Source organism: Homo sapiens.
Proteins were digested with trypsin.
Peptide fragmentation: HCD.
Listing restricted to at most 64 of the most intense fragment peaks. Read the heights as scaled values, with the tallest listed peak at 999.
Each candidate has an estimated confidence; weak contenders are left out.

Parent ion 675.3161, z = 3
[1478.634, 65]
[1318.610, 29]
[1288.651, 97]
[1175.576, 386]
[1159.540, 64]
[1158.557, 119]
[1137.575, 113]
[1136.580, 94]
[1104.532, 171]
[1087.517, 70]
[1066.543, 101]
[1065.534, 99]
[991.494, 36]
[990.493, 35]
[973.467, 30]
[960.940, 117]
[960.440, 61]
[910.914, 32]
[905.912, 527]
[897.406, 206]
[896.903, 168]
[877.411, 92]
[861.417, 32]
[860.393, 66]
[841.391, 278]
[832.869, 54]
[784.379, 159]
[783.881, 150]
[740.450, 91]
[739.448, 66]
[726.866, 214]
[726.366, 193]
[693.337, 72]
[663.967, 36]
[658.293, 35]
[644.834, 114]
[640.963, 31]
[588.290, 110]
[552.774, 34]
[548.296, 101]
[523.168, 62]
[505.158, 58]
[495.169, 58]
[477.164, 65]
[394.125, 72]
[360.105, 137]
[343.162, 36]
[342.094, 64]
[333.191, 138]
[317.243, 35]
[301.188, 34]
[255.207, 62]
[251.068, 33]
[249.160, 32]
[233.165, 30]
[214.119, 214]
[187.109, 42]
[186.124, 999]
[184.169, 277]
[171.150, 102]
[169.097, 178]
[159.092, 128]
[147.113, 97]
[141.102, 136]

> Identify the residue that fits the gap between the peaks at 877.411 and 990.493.
Between the peaks lies a gap of 113.082, matching leucine or isoleucine (L/I), for which the residue mass is 113.084.

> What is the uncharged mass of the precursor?
Taking the proton mass 1.00728 off the m/z and then multiplying by 3 gives 2022.926 Da.

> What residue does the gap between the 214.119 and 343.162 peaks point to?
The spacing comes out at 129.043. That corresponds to glutamate (E), residue mass 129.043.

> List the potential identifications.
  NVEDDYIANLRNNC[+57.0215]WK (confident)

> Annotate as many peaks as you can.
- y1, 147.113
- y2, 333.191
- y6, 877.411
- y7, 990.493
- y8, 1104.532
- y8++, 552.774
- y9, 1175.576
- y9++, 588.290
- y10, 1288.651
- y10++, 644.834
- y11++, 726.366
- y12++, 783.881
- y13++, 841.391
- y14++, 905.912
- b2, 214.119
- b3, 343.162
- y6-NH3, 860.393
- y7-NH3, 973.467
- y8-NH3, 1087.517
- y9-NH3, 1158.557
- y13-NH3++, 832.869
- y14-H2O++, 896.903
- y14-NH3++, 897.406
- a2, 186.124
- internal EDD-H2O, 342.094
- internal EDD, 360.105
- internal DDY, 394.125
- internal EDDY, 523.168
- imm(W), 159.092
- y11++ M+1, 726.866
- y12++ M+1, 784.379
- y7 M+1, 991.494